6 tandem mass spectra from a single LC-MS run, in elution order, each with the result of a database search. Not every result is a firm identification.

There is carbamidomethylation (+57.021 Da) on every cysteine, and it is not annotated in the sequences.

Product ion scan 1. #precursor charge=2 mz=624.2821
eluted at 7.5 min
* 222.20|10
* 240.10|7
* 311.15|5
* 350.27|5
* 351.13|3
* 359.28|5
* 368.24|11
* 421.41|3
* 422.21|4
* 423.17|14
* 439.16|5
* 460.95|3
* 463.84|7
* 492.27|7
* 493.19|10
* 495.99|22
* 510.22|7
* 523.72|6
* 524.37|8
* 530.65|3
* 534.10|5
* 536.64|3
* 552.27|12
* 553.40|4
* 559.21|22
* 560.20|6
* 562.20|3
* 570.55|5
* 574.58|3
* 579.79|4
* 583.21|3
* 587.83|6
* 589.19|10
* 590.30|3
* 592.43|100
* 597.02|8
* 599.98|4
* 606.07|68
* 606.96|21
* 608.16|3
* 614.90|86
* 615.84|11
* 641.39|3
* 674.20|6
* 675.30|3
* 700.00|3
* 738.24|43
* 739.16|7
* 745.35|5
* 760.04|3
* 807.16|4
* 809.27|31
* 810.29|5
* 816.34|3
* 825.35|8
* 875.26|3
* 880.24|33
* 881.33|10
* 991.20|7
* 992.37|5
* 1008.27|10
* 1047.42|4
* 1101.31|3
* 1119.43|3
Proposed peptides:
1) (-17.03)-QKQAADAEM(+15.99)EK, 0.90
Mods: cyclisation to pyroglutamate on the N-terminus and oxidation on M9
Chemical formula: C50H82N14O21S
Backbone bonds with an ion: 6 of 10
Organism: Homo sapiens
Identified fragments:
| m/z | ion |
|---|---|
| 222.20 | b2-H2O+ |
| 240.10 | b2+ |
| 350.27 | b3-H2O+ |
| 368.24 | b3+ |
| 422.21 | b4-NH3+ |
| 423.17 | y3+ |
| 439.16 | b4+ |
| 492.27 | b5-H2O+ |
| 493.19 | b5-NH3+ |
| 510.22 | b5+ |
| 534.10 | y4-H2O+ |
| 552.27 | y4+ |
| 553.40 | y4+ isotope |
| 614.90 | precursor-H2O++ |
| 738.24 | y6+ |
| 739.16 | y6+ isotope |
| 809.27 | y7+ |
| 810.29 | y7+ isotope |
| 825.35 | b8+ |
| 880.24 | y8+ |
| 881.33 | y8+ isotope |
| 1008.27 | y9+ |
| 1119.43 | y10-NH3+ |

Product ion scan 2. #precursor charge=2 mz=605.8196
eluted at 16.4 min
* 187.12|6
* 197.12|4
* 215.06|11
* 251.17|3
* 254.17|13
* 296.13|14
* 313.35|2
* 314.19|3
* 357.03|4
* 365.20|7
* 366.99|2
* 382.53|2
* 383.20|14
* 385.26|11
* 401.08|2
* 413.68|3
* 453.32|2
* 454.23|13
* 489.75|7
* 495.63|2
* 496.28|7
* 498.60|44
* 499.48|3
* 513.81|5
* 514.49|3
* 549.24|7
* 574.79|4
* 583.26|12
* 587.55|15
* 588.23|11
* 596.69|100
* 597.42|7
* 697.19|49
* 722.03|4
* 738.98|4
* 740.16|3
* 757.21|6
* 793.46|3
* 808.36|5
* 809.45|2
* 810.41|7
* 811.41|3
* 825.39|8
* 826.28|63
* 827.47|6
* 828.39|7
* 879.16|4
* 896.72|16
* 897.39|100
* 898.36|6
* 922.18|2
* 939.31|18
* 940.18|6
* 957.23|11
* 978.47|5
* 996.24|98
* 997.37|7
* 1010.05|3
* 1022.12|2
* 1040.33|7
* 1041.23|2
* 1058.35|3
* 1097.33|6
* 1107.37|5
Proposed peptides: unknown

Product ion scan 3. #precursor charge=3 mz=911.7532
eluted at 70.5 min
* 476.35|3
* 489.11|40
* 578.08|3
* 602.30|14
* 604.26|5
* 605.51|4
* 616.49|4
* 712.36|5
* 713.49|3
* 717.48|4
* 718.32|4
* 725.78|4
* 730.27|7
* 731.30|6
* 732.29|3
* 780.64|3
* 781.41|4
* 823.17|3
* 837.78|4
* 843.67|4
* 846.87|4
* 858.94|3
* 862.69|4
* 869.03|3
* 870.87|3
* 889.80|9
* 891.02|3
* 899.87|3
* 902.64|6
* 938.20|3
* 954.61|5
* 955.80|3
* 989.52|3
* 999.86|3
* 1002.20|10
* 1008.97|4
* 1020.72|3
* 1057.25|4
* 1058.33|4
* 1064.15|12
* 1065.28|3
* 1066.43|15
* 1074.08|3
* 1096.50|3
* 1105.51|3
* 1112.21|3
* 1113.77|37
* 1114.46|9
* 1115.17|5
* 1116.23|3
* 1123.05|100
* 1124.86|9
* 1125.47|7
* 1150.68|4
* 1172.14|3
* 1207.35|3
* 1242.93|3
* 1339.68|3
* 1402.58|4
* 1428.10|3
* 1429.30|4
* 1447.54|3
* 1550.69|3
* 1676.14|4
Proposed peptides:
1) EANGLPIMESNCFDPSKIQLPEDE, 0.90
Mods: only the fixed ones
Chemical formula: C116H181N29O43S2
Backbone bonds with an ion: 5 of 23
Organism: Homo sapiens
Identified fragments:
| m/z | ion |
|---|---|
| 489.11 | y4+ |
| 602.30 | y5+ |
| 730.27 | y6+ |
| 889.80 | y15++ |
| 1002.20 | b18++ |
| 1066.43 | b19++ |
| 1113.77 | b20-H2O++ |
| 1123.05 | b20++ |
| 1124.86 | y19++ |

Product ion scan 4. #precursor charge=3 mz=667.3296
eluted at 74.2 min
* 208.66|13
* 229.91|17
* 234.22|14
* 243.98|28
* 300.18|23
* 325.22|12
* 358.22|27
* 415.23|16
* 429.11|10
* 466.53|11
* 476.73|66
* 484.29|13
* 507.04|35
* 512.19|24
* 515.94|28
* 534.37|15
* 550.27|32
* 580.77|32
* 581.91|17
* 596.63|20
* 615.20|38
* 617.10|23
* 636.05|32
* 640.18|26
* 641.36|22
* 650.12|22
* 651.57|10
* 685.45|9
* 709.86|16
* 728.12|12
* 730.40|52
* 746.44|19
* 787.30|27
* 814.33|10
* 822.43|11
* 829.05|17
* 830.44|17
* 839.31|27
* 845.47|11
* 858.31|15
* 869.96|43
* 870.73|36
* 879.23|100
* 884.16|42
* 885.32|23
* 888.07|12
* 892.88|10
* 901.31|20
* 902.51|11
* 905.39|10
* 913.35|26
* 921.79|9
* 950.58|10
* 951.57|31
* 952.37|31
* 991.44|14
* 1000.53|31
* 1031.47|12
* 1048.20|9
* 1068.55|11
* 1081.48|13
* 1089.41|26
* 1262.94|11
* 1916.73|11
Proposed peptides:
1) DQPSLVQAIFNGDPDEVR, 0.99
Mods: none
Chemical formula: C86H134N24O31
Backbone bonds with an ion: 12 of 17
Organism: Homo sapiens
Identified fragments:
| m/z | ion |
|---|---|
| 243.98 | b2+ |
| 476.73 | b9++ |
| 550.27 | b10++ |
| 615.20 | y5+ |
| 617.10 | y11++ |
| 636.05 | b12++ |
| 640.18 | b6+ |
| 730.40 | y13++ |
| 787.30 | y7+ |
| 830.44 | y15++ |
| 839.31 | b8+ |
| 869.96 | y16-H2O++ |
| 879.23 | y16++ |
| 901.31 | y8+ |
| 913.35 | b17++ |
| 1081.48 | b10-H2O+ |

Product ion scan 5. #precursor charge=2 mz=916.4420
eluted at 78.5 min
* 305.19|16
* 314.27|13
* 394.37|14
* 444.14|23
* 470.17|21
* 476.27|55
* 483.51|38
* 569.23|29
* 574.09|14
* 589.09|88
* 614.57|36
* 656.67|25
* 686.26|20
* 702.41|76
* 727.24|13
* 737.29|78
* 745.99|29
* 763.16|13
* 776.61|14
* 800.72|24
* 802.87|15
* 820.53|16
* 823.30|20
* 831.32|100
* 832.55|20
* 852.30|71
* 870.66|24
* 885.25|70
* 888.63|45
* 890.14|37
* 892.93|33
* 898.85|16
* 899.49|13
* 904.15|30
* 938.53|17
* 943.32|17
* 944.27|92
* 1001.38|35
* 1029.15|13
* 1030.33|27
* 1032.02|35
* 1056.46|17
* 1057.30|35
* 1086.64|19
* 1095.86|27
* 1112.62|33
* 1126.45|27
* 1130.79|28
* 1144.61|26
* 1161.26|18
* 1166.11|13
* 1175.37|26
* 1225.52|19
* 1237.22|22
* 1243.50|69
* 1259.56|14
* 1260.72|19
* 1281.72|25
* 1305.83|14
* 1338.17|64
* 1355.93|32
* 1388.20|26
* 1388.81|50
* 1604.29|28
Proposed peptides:
1) SPMQEEEDLAAGVGRSR, 0.35
Identified fragments:
| m/z | ion |
|---|---|
| 444.14 | b4+ |
| 702.41 | y7+ or b6+ |
| 831.32 | b7+ |
| 1001.38 | y10+ |
| 1130.79 | y11+ |
| 1259.56 | y12+ |
| 1388.81 | y13+ |

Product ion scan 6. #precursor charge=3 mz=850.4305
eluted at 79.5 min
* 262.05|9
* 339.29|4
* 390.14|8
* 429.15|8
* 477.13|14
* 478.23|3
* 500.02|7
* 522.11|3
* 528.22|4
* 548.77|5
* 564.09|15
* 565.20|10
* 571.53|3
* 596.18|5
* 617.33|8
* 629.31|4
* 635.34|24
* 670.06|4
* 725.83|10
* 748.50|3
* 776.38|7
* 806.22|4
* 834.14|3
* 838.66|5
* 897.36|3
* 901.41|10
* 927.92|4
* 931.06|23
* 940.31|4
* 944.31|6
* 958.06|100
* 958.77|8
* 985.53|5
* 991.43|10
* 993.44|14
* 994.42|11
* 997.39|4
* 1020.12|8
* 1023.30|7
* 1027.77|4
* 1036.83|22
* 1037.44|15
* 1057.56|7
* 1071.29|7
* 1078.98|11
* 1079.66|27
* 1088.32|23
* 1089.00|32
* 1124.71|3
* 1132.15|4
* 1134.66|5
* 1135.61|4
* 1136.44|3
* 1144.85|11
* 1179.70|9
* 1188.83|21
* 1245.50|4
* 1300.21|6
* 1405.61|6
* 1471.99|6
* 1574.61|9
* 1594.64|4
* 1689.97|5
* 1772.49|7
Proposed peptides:
1) TSSVPVVSPNTDEFLDLLASSQSR, 0.90
Mods: none
Chemical formula: C109H177N29O41
Backbone bonds with an ion: 8 of 23
Organism: Homo sapiens
Identified fragments:
| m/z | ion |
|---|---|
| 262.05 | y2+ |
| 390.14 | y3+ |
| 477.13 | y4+ |
| 478.23 | y4+ isotope |
| 564.09 | y5+ |
| 635.34 | y6+ |
| 897.36 | y16++ |
| 901.41 | b17++ |
| 958.06 | b18++ |
| 993.44 | b19++ |
| 1036.83 | b20++ |
| 1078.98 | y20-H2O++ |
| 1088.32 | y20++ |
| 1144.85 | b22++ |

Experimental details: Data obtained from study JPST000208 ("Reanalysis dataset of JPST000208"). Sample: Homo sapiens. The sample: material: cultured cells; health: colorectal cancer; mixed cell lines: SW480 (non-metastatic) and SW620 (metastatic). Enzymatic digestion was performed using trypsin. Mass spectrometer: LTQ Orbitrap Velos. Fragment m/z values are accurate only to about 0.5.